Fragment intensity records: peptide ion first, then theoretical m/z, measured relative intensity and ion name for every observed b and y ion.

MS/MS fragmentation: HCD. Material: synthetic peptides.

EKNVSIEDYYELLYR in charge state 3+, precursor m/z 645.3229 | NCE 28
175.119 154 y1
226.137 18 y3++
258.145 36 b2
279.648 7 b5++
282.679 33 y4++
338.182 481 y2
347.200 3 y5++
372.188 28 b3
400.711 11 b7++
428.732 99 y6++
451.266 609 y3
458.225 36 b8++
471.256 77 b4
510.263 26 y7++
539.756 19 b9++
558.288 68 b5
564.350 811 y4
621.288 17 b10++
671.372 73 b6
685.809 27 b11++
688.840 3 y10++
693.393 999 y5
742.351 10 b12++
798.893 3 b13++
800.415 37 b7
856.456 589 y6
880.425 11 b14++
915.442 240 b8
1019.520 97 y7
1078.505 121 b9
1134.547 131 y8
1241.568 25 b10
1263.589 48 y9
1370.611 35 b11
1376.673 3 y10
1463.705 4 y11
1483.695 8 b12

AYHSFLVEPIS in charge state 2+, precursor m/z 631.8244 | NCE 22
106.050 41 y1
219.134 69 y2
316.187 547 y3
445.229 103 y4
474.235 82 b8++
522.761 889 b9++
579.303 220 b10++
606.267 28 b5
719.351 107 b6
818.420 354 b7
947.462 999 b8
1157.599 39 b10

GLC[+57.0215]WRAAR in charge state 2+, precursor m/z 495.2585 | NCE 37
171.113 214 b2
175.119 999 y1
237.151 29 y4++
246.156 126 y2
317.193 412 y3
330.190 146 y5++
331.143 250 b3
410.206 173 y6++
466.748 72 y7++
659.374 43 y5
673.324 155 b5
744.361 104 b6
815.398 135 b7
819.404 33 y6

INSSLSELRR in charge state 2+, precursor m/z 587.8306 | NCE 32
175.119 999 y1
228.134 225 b2
315.166 81 b3
330.693 87 y5++
430.751 120 y7++
444.304 134 y3
474.267 242 y8++
531.289 383 y9++
860.495 83 y7
947.527 342 y8
1000.542 212 b9

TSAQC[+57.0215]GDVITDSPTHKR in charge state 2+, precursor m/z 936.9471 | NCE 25
175.119 236 y1
303.214 91 y2
388.183 121 b4
548.213 150 b5
638.373 209 y5
720.262 312 b7
725.405 999 y6
743.359 200 y13++
807.389 231 y14++
819.330 222 b8
840.432 109 y7
842.907 554 y15++
886.423 121 y16++
932.414 220 b9
941.480 541 y8
1054.564 460 y9
1148.489 470 b11
1153.632 451 y10
1268.659 83 y11
1325.681 224 y12
1485.711 283 y13
1698.775 108 b16

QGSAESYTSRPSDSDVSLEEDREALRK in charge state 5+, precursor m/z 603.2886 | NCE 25
147.113 4 y1
186.087 15 b2
244.171 5 y4++
273.119 12 b3
344.156 25 b4
382.535 5 y9+++
386.743 22 y6++
420.230 64 y10+++
444.257 25 y7++
449.241 106 y11+++
473.199 44 b5
482.263 61 y12+++
487.335 3 y4
508.778 79 y8++
520.606 5 y13+++
534.241 21 b10++
549.616 9 y14+++
560.231 62 b6
573.299 409 y9++
626.284 5 b12++
629.841 322 y10++
649.320 11 y17+++
673.357 999 y11++
683.797 20 b13++
701.354 16 y18+++
722.891 126 y12++
727.313 21 b14++
730.365 108 y19+++
764.047 280 y20+++
780.405 44 y13++
784.827 314 b15++
818.402 48 y21+++
823.921 10 y14++
834.361 40 b16++
877.877 18 b17++
1067.475 10 b10

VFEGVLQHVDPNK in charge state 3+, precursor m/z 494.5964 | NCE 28
147.113 91 y1
247.144 393 b2
261.156 62 y2
358.208 841 y3
376.187 46 b3
419.214 14 y7++
433.208 37 b4
455.743 18 b8++
473.235 126 y4
475.756 133 y8++
525.291 60 y9++
553.801 525 y10++
572.304 116 y5
611.317 31 b11++
618.323 999 y11++
645.361 20 b6
691.857 630 y12++
709.363 160 y6
837.421 88 y7
910.478 27 b8
950.505 103 y8
1106.595 47 y10

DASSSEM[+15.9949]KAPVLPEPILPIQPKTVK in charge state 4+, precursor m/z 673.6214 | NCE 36
147.113 147 y1
187.071 363 b2
246.181 37 y2
274.103 110 b3
286.692 33 y5++
347.229 71 y3
361.135 12 b4
407.263 49 y7++
411.936 135 y11+++
426.674 88 b8++
455.790 383 y8++
462.192 138 b9++
475.324 19 y4
487.301 130 y13+++
510.719 162 b10++
512.332 336 y9++
524.996 26 y14+++
560.253 57 b11++
568.874 20 y10++
572.377 519 y5
577.210 37 b6
590.369 14 y16+++
616.795 23 b12++
617.400 859 y11++
681.921 28 y12++
700.435 91 y6
724.245 38 b7
730.448 224 y13++
786.990 67 y14++
813.519 54 y7
852.340 43 b8
885.050 27 y16++
910.572 999 y8
923.378 312 b9
1023.656 200 y9
1119.499 139 b11
1136.740 30 y10
1232.583 57 b12
1459.888 11 y13

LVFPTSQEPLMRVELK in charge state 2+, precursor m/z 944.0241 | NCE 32
147.113 77 y1
213.160 454 b2
260.197 132 y2
360.228 49 b3
389.239 19 y3
488.308 38 y4
644.409 51 y5
665.363 78 y11++
700.374 21 b12++
715.887 72 y12++
764.414 999 y13++
773.419 10 b7
775.449 37 y6
814.429 16 b14++
837.948 697 y14++
870.971 17 b15++
887.482 43 y15++
888.534 11 y7
902.462 30 b8
985.586 460 y8
1114.629 159 y9
1242.688 97 y10
1329.719 180 y11
1399.740 48 b12
1430.767 126 y12
1498.809 10 b13
1527.820 432 y13
1627.851 33 b14
1674.888 65 y14

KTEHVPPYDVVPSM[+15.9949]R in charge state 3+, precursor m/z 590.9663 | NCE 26
175.119 10 y1
253.623 212 y4++
303.157 63 y5++
346.690 61 b6++
395.216 83 b7++
409.186 32 y3
476.748 64 b8++
496.251 41 b4
506.239 999 y4
534.261 466 b9++
540.263 43 y9++
583.796 582 b10++
588.790 535 y10++
595.320 388 b5
605.308 198 y5
633.330 269 b11++
692.373 35 b6
704.376 90 y6
819.403 128 y7
821.898 11 y14++
952.489 27 b8
982.466 27 y8
1067.516 123 b9
1079.519 27 y9
1166.584 142 b10
1176.572 12 y10
1265.652 51 b11